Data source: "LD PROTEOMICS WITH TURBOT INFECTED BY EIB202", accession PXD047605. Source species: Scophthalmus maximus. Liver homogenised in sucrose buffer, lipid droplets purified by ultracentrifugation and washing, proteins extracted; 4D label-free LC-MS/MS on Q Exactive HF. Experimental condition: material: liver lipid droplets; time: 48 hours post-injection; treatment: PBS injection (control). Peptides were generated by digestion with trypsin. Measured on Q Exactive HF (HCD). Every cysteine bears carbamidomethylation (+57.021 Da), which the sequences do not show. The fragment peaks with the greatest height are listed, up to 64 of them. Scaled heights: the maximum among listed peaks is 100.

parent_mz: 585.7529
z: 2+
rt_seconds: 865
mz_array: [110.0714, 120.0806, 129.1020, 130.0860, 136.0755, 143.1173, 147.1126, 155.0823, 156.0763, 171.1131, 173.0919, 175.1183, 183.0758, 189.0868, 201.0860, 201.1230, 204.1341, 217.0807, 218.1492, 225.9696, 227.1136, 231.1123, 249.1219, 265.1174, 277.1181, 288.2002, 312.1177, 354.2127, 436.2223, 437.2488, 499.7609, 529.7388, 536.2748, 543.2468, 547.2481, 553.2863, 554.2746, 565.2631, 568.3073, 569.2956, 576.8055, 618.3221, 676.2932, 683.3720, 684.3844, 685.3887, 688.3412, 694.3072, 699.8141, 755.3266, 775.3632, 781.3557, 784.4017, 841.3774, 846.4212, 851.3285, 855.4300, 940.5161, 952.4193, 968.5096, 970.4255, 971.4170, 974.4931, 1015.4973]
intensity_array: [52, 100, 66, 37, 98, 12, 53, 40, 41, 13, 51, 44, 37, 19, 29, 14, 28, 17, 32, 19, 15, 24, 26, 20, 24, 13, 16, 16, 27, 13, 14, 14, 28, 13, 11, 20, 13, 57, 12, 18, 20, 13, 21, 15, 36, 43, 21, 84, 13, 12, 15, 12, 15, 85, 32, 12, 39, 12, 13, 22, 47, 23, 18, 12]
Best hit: EAEFEESMAK (firm)
Mods: none; Theoretical neutral mass: 1169.4911 Da; Order not fixed by the main ion series: E1-A2, S7-M8
Matched peaks:
imm F 120.0806
y7 841.3774
y6 694.3072
y1-H2O 129.1020
y5 565.2631
y1 147.1126
a2 173.0919
y8 970.4255
y1-NH3 130.0860
b2-H2O 183.0758
y2 218.1492
b2 201.0860
y4 436.2223
y6-H2O 676.2932
b3-H2O 312.1177
y2-NH3 201.1230
y8-H2O 952.4193
y5-H2O 547.2481